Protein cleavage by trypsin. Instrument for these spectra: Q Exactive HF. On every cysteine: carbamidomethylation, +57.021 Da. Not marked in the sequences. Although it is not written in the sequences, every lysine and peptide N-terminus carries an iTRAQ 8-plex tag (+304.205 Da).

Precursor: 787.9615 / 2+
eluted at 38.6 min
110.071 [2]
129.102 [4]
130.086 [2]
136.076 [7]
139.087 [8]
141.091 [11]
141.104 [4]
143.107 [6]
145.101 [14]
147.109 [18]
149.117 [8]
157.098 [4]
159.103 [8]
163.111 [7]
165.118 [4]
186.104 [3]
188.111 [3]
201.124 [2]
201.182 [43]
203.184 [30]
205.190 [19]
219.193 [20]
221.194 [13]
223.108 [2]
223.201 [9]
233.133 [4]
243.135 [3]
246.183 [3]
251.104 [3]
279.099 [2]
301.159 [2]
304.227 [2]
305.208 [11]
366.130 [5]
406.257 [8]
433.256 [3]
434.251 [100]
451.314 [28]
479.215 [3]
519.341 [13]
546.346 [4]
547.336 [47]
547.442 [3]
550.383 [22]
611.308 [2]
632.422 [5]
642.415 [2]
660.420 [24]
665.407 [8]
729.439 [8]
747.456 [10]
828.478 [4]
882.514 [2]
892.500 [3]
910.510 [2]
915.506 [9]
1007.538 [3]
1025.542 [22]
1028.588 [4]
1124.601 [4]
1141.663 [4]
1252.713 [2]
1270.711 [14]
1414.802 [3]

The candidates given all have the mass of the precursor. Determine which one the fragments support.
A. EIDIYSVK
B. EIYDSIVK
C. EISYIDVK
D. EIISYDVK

The answer is D. A count of matched b and y ions gives 8 for A, 8 for B, 10 for C and 14 for D.

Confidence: 99%
Fragment matches: y1 +K 451.31; y2 +V 550.38; y3 +D 665.41; y4 +Y 828.48; y5 +S 915.51; y6 +I 1028.59; y7 +I 1141.66; b1 +E 434.25; b2 +I 547.34; b3 +I 660.42; b4 +S 747.46; b5 +Y 910.51; b6 +D 1025.54; b7 +V 1124.60; b3-H2O 642.42; b4-H2O 729.44; b5-H2O 892.50; b6-H2O 1007.54; a1 406.26; a2 519.34; a3 632.42; a5 882.51; int SYD 366.13; int ISYD 479.22; imm(Y) 136.08